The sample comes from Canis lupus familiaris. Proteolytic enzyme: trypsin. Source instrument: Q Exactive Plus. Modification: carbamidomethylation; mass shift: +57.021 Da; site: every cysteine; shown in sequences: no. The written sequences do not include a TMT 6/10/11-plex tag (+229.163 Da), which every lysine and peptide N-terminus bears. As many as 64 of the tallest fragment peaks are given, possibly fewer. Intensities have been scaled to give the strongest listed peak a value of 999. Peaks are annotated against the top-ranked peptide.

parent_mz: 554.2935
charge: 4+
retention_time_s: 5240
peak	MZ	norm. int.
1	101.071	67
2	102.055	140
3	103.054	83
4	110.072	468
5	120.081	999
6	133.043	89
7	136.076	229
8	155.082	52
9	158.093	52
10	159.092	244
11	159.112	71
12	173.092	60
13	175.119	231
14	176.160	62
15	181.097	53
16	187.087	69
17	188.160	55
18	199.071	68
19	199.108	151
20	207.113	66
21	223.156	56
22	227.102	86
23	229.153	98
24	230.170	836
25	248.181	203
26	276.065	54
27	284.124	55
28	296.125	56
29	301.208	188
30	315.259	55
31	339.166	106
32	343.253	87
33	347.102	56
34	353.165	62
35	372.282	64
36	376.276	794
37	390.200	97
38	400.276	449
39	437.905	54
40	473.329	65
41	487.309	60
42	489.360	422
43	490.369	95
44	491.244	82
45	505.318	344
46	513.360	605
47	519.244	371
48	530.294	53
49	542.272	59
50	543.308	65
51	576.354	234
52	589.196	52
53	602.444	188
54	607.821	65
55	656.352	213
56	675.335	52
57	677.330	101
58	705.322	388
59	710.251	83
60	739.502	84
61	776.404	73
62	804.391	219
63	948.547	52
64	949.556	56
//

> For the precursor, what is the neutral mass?
2213.145 Da, found by subtracting 1.00728 from the m/z and multiplying the difference by 4.

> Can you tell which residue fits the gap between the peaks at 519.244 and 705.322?
The step is 186.078; tryptophan (W) has residue mass 186.079 and matches it.

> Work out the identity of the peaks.
ion	m/z
y1 +K	376.28
y2 +L	489.36
y3 +I	602.44
y4 +H	739.50
y7²⁺ +GCE	543.31
y8²⁺ +E	607.82
y9²⁺ +P	656.35
y9³⁺	437.91
b1 +C	390.20
b2 +E	519.24
b3 +W	705.32
b4 +V	804.39
a2	491.24
a3	677.33
internal PEG	284.12
internal EGC	347.10
internal PEGCEH	710.25
imm(E)	102.06
imm(H)	110.07
imm(C(cam))	133.04
imm(W)	159.09
tag ion	230.17

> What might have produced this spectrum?
- CEWVVPEGCEHILK (confident, 99%)